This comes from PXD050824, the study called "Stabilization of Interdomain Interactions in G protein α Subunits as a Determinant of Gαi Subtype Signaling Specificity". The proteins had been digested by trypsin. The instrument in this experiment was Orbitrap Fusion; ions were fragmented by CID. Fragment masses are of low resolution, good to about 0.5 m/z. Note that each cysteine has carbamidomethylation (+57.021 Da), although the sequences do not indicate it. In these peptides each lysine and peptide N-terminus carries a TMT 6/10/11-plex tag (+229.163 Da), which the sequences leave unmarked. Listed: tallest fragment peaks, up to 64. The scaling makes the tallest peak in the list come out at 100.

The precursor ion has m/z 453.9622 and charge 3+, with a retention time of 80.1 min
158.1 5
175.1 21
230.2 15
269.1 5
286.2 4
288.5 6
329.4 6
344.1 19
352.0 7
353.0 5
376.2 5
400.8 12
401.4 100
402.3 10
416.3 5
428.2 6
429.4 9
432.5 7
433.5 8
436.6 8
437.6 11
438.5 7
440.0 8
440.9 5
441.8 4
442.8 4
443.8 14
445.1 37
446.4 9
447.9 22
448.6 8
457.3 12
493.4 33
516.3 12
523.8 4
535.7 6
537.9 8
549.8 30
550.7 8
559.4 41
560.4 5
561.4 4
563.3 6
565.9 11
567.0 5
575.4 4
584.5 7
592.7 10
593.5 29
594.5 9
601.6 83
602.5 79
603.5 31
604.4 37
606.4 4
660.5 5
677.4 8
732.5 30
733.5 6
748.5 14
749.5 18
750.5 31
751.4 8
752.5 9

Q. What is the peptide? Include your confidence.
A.
#1 VKDIAISR (99%)

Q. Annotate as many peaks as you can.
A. 401.4: b3(2+), 559.4: y5, 493.4: b5(2+), 549.8: b6(2+), 593.5: b7(2+), 175.1: y1, 516.3: y7(2+), 446.4: y4, 158.1: y1-NH3, 560.4: y5 M+1

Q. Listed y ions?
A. y1, y4, y5 and y7.